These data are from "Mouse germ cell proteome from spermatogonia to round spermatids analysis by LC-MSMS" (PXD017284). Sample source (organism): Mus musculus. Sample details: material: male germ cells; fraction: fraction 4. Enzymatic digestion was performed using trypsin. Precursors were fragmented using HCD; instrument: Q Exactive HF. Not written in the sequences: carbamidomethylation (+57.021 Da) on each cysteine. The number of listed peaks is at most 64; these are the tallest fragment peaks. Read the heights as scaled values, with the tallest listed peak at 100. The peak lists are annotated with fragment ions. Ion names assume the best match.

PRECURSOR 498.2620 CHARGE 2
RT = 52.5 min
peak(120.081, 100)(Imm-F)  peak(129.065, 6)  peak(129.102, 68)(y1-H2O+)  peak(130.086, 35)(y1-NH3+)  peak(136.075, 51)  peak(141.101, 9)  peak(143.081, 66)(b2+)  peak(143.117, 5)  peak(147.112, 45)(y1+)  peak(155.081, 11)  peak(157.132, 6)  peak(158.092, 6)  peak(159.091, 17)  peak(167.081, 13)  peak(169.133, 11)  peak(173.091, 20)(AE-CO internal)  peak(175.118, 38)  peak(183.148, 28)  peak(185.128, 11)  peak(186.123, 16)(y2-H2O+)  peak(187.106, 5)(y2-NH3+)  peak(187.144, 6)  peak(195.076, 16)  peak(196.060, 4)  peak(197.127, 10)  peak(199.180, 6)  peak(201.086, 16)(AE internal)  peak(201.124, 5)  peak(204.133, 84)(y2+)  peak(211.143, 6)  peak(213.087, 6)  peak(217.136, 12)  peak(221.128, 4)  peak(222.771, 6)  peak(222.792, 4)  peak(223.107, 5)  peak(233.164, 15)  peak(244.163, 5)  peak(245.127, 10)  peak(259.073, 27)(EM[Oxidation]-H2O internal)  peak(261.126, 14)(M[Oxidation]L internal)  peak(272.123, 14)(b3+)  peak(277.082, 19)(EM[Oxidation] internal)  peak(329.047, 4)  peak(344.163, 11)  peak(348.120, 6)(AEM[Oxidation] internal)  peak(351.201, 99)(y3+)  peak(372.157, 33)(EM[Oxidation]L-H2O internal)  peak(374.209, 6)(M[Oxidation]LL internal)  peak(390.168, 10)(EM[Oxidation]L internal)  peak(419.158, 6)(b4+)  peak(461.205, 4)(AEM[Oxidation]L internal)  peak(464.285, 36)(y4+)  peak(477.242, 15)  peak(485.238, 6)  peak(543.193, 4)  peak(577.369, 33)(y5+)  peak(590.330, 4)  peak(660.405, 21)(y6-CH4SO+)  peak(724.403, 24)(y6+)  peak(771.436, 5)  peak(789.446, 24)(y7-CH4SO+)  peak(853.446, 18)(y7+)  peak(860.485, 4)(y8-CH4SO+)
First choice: AAEM[Oxidation]LLFGK, 99%
Mass error: -6.3 ppm | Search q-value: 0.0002 | Residues the ladder does not order: none